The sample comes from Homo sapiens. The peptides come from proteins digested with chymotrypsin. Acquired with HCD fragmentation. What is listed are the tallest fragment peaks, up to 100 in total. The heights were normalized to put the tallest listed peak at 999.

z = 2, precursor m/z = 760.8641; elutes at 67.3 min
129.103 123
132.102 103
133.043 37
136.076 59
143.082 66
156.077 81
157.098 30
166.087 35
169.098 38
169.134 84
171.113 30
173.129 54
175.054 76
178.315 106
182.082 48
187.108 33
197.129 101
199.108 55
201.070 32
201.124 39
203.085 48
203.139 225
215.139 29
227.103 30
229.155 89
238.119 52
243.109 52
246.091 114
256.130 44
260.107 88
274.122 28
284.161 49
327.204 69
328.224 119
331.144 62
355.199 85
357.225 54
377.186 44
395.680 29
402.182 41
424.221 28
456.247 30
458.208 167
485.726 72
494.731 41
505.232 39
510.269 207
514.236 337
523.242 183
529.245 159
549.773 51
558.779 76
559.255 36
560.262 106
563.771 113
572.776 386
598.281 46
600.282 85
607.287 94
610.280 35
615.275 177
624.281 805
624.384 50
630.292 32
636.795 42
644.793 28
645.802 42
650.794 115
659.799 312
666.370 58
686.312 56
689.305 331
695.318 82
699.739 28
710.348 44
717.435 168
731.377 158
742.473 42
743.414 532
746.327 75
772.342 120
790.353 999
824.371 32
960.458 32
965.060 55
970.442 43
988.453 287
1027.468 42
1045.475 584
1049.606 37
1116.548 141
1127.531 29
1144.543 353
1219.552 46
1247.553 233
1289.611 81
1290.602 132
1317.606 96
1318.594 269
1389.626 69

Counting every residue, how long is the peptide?
Residue count: 15.

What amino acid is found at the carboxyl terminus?
Leucine or isoleucine, L/I.

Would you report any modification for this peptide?
None.

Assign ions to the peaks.
132.102: y1 +L | 203.139: y2 +A | 377.186: y4 +CA | 731.377: y8 | 560.262: b5 | 689.305: b6 +E | 790.353: b7 +T | 395.680: b7 2+ | 988.453: b9 +PT | 494.731: b9 2+ | 1045.475: b10 +G | 523.242: b10 2+ | 1144.543: b11 +V | 572.776: b11 2+ | 1247.553: b12 +C | 624.281: b12 2+ | 1318.594: b13 +A | 659.799: b13 2+ | 1389.626: b14 +A | 695.318: b14 2+ | 772.342: b7-H2O | 970.442: b9-H2O | 485.726: b9-H2O 2+ | 1027.468: b10-H2O | 514.236: b10-H2O 2+ | 563.771: b11-H2O 2+ | 615.275: b12-H2O 2+ | 650.794: b13-H2O 2+ | 686.312: b14-H2O 2+ | 960.458: a9 | 1116.548: a11 | 1219.552: a12 | 1290.602: a13 | 129.103: GV-CO internal | 143.082: AA internal | 157.098: GV internal | 171.113: TP-CO internal | 175.054: CA internal | 199.108: TP internal | 203.085: VC internal | 238.119: PTG-H2O internal | 246.091: CAA internal | 256.130: PTG internal | 260.107: GVC internal | 274.122: VCA internal | 331.144: GVCA internal | 355.199: PTGV internal | 458.208: PTGVC internal | 529.245: PTGVCA internal

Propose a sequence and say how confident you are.
RNTGMETPTGVCAAL (99%)

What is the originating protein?
Monocyte differentiation antigen CD14 (CD14, P08571), residues 230 to 244.

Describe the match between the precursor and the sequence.
Calculated m/z 760.8634 implies an error of +0.9 ppm.

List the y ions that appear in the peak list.
y1, y2, y4 and y8.